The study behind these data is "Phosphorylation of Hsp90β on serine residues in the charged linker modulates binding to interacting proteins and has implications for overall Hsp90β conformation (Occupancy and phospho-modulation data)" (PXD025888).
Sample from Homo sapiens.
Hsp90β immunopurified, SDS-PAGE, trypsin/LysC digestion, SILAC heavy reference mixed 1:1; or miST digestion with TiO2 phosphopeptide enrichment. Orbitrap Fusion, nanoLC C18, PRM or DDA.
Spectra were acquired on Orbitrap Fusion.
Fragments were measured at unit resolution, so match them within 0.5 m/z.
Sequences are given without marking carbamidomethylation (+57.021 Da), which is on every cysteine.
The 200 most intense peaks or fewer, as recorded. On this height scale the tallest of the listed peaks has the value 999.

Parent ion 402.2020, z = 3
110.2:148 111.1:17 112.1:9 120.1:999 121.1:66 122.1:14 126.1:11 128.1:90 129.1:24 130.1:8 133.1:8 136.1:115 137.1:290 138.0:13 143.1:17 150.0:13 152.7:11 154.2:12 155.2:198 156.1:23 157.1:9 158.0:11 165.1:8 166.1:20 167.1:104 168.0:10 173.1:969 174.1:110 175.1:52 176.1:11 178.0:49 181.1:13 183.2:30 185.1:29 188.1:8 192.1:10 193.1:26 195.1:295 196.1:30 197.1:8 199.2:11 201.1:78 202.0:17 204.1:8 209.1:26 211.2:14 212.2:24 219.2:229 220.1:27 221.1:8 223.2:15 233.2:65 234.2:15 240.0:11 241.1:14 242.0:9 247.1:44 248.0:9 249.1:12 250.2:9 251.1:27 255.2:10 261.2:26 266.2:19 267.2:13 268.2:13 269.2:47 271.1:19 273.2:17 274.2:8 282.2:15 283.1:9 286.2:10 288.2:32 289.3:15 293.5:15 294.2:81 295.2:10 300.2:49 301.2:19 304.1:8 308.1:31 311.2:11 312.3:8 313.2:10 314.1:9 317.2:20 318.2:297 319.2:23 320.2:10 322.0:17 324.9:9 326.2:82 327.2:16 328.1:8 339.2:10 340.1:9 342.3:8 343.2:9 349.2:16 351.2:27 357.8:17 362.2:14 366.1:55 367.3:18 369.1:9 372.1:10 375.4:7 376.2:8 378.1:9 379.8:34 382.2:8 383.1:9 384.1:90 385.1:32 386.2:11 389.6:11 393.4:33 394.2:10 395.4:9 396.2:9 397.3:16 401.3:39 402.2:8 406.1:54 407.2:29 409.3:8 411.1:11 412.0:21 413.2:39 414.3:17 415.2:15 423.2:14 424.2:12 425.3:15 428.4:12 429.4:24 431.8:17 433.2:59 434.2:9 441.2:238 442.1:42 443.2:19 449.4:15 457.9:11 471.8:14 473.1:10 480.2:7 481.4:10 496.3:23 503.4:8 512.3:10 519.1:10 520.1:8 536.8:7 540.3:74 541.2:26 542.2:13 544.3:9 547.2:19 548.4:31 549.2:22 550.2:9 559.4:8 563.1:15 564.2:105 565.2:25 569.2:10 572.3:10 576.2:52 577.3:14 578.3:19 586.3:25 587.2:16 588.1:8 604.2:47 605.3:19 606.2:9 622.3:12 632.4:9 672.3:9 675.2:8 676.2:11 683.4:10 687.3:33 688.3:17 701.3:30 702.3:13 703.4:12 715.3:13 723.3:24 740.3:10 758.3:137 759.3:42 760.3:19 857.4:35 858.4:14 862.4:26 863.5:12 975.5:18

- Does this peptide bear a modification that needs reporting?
  Yes. Present: a heavy SILAC label on K10.

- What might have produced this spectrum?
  {"SLFVGHMDYK(+8)": "99%"}

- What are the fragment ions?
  {"110.2": "imm. H", "120.1": "imm. F", "136.1": "imm. Y", "137.1": "y1-H2O", "155.2": "y1", "173.1": "a2", "201.1": "b2", "300.2": "y2-H2O", "318.2": "y2", "351.2": "y5(2+)", "379.8": "y6(2+)", "433.2": "y3", "434.2": "y3 M+1", "564.2": "y4", "565.2": "y4 M+1", "701.3": "y5", "702.3": "y5 M+1", "758.3": "y6", "759.3": "y6 M+1", "857.4": "y7", "858.4": "y7 M+1"}

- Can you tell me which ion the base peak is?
  At m/z 120.1: imm. F, corresponding to the immonium ion of phenylalanine.

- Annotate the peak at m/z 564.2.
  The peak at m/z 564.2 is assigned to y4, which represents the last 4 residues (MDYK), charge 1+.

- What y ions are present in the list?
  y1, y2, y3, y4, y5, y6 and y7.

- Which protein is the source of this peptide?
  GTP-binding protein 4 (GTPBP4, Q9BZE4), residues 204 to 213.